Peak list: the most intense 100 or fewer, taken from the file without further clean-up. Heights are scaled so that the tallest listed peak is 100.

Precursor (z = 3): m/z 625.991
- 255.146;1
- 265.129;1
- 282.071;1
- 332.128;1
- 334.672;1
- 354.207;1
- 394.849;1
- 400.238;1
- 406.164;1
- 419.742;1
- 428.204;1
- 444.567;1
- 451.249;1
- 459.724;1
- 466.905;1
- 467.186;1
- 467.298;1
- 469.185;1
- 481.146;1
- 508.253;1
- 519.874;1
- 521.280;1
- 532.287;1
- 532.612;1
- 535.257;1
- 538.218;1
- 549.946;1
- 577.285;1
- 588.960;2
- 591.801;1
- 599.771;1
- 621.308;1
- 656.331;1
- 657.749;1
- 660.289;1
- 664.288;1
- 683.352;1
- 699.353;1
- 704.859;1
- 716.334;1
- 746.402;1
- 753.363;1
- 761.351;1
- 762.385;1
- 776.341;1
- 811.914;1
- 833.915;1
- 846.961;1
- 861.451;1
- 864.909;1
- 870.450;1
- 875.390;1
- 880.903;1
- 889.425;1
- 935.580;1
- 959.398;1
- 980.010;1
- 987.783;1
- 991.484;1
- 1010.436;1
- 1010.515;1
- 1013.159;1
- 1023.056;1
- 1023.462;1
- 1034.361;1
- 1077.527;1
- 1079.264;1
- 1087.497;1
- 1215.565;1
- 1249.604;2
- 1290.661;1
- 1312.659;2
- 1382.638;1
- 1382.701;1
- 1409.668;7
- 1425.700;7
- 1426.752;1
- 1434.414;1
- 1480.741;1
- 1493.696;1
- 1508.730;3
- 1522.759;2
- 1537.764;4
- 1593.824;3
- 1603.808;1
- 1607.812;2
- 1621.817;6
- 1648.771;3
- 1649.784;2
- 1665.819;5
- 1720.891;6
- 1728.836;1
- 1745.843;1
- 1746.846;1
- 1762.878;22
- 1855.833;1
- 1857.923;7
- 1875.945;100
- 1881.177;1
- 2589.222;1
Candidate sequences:
* LPQKSQRTQDENPVVH (0.99)
Mods: none
Molecular formula: C79H130N26O27
Matched intensity: 75%
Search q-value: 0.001
Protein: Myelin basic protein (Mbp, P02688)
Position in protein: 97-112
Ions assigned: 255.146 y2, 354.207 internal-PQK, 419.742 b7^2, 467.298 b4, 656.331 b11^2, 753.363 b13-NH3^2, 1409.668 y12, 1425.700 b12, 1522.759 b13, 1537.764 y13, 1593.824 a14, 1603.808 b14-H2O, 1621.817 b14, 1665.819 y14, 1720.891 b15, 1745.843 y15-NH3, 1746.846 y15-NH3+i, 1762.878 y15, 1875.945 p

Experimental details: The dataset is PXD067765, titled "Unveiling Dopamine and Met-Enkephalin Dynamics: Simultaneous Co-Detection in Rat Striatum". Sample source (organism): Rattus norvegicus. Conditions of this sample: material: striatal slice releasate; extract: C18 microbead capture. Prep note: protease digestion skipped. For these measurements the instrument was timsTOF Pro 2.